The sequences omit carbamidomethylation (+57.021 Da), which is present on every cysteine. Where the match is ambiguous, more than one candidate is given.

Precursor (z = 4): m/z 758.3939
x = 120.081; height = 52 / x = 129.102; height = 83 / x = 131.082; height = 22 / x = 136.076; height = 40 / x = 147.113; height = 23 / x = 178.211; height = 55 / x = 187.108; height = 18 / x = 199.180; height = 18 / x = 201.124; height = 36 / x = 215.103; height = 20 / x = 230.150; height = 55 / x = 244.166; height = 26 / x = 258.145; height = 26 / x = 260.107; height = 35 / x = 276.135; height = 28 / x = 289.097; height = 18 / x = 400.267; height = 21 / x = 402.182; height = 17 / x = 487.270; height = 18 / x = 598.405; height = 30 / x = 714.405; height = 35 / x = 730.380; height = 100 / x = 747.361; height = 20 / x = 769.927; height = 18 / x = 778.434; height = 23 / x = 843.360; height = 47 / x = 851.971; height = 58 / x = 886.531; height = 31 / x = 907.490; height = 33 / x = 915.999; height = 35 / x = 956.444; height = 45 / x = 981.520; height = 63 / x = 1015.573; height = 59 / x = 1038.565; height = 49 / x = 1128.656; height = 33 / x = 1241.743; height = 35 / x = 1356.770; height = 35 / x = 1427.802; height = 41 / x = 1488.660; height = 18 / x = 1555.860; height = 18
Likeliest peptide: VDGGASQNNLLMQFQADLLECKVVRPK (prob. 99%)
Modified residues: only the fixed ones
Theoretical neutral mass: 3029.5427 Da
Precursor mass error: +1.3 ppm
Bonds covered: 17 of 26
Assigned peaks:
mz,ion
120.08,immonium F
129.10,y1-H2O
147.11,y1
187.11,a2
215.10,b2
244.17,y2
260.11,int MQ
276.14,int QF
400.27,y3
487.27,int CKVV
598.41,y5
714.41,y12 2+
769.93,y13-NH3 2+
778.43,y13 2+
843.36,b9
851.97,y14 2+
886.53,y7
907.49,y15-NH3 2+
916.00,y15 2+
956.44,b10
981.52,y16 2+
1015.57,y8
1128.66,y9
1241.74,y10
1356.77,y11
1427.80,y12
1555.86,y13

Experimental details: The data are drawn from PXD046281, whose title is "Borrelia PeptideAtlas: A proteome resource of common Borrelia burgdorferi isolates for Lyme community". The biological source of the sample is Borreliella burgdorferi. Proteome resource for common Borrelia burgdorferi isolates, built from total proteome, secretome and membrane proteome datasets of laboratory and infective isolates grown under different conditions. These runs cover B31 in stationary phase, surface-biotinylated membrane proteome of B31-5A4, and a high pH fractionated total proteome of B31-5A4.